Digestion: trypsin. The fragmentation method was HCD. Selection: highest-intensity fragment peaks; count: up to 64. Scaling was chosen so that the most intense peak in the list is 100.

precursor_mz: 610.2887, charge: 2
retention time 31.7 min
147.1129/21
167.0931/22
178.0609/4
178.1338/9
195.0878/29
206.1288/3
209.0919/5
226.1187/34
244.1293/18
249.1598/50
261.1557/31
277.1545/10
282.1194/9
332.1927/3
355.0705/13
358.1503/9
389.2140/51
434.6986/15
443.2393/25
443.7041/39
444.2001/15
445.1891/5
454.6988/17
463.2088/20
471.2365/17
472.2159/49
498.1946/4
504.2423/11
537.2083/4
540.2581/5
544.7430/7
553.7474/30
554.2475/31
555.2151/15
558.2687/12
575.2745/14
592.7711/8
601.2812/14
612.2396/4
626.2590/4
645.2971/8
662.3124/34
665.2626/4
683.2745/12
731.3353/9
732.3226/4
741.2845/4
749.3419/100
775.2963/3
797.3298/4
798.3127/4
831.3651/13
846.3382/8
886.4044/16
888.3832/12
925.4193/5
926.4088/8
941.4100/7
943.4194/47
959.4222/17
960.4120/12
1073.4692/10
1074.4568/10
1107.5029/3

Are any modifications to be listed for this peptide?
No.

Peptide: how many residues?
Peptide length = 12 residues.

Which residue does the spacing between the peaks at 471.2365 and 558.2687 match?
Subtraction gives 87.0322, which matches the residue mass of serine (S) (87.0320).

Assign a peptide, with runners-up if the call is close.
LYGHSSADGANK
Estimated probability: 99%

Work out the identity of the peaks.
147.1129 y1; 261.1557 y2; 332.1927 y3; 389.2140 y4; 504.2423 y5; 575.2745 y6; 662.3124 y7; 749.3419 y8; 886.4044 y9; 443.7041 y9^2; 943.4194 y10; 472.2159 y10^2; 553.7474 y11^2; 277.1545 b2; 471.2365 b4; 558.2687 b5; 645.2971 b6; 831.3651 b8; 888.3832 b9; 959.4222 b10; 1073.4692 b11; 244.1293 y2-NH3; 731.3353 y8-H2O; 732.3226 y8-NH3; 434.6986 y9-H2O^2; 925.4193 y10-H2O; 463.2088 y10-H2O^2; 544.7430 y11-H2O^2; 540.2581 b5-H2O; 941.4100 b10-H2O; 249.1598 a2; 443.2393 a4; 601.2812 prec-H2O^2; 167.0931 internal GH-CO; 195.0878 internal GH; 282.1194 internal GHS; 358.1503 internal YGH; 554.2475 y11^2 isotope

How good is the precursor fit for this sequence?
The error is -0.1 ppm, given a calculated m/z of 610.2887.

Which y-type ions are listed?
y1, y2, y3, y4, y5, y6, y7, y8, y9, y10 and y11.